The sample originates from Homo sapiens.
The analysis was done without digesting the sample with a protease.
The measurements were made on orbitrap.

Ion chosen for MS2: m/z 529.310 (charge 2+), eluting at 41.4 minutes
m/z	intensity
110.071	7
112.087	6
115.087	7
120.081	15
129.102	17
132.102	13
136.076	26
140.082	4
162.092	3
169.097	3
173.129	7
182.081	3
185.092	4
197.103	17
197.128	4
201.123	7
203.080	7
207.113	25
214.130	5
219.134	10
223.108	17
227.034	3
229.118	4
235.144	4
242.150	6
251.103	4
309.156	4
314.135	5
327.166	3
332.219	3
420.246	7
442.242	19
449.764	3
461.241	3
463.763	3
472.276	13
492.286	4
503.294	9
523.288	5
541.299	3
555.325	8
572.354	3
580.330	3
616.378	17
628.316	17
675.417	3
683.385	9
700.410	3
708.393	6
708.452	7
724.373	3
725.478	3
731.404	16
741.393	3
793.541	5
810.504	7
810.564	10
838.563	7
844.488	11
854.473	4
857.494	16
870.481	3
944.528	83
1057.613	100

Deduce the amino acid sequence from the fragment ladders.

The neutral mass calculated from the precursor m/z 529.310 and charge 2+ is 1056.605 Da.

The y series is read from the C-terminus and starts from water plus a proton (19.018):
y1 132.102: +113.084 = L/I
y2 219.134: +87.032 = S
y4 503.294: +284.160 = possibly Q + R
y5 616.378: +113.084 = L/I
y6 731.404: +115.026 = D
y7 844.488: +113.084 = L/I
From: last y ion; to: whole peptide (MH+); difference: 213.12 = possibly G + R, or N + V

For the b series, read from the N-terminus and start from a proton (1.007):
b2 214.130: +213.123 = possibly G + R, or N + V
b4 442.242: +228.112 = possibly D + L/I, or E + V, or M + P
b5 555.325: +113.083 = L/I
b6 683.385: +128.060 = Q
Subtract the last b ion from the whole peptide (MH+, less water): 356.22 = unidentified residues

Across the two ladders, b 683.385 to the complement of y 219.134: 156.10 = R

Partial sequence: [213.123 Da]LDLQRSL. Any L could be I.

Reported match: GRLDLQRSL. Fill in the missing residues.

GR weighs 213.123, for the gap of 213.123.
Calculated mass 1056.604 Da; observed 1056.605 Da.

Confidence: 99%
Labelled peaks: [(112.09, "immonium R-NH3"), (132.10, "y1"), (197.10, "b2-NH3"), (201.12, "y2-H2O"), (214.13, "b2"), (219.13, "y2"), (420.25, "b7²⁺"), (442.24, "b4"), (463.76, "b8²⁺"), (492.29, "y8-NH3²⁺"), (503.29, "y4"), (555.33, "b5"), (616.38, "y5"), (683.39, "b6"), (731.40, "y6"), (844.49, "y7"), (1057.61, "prec")]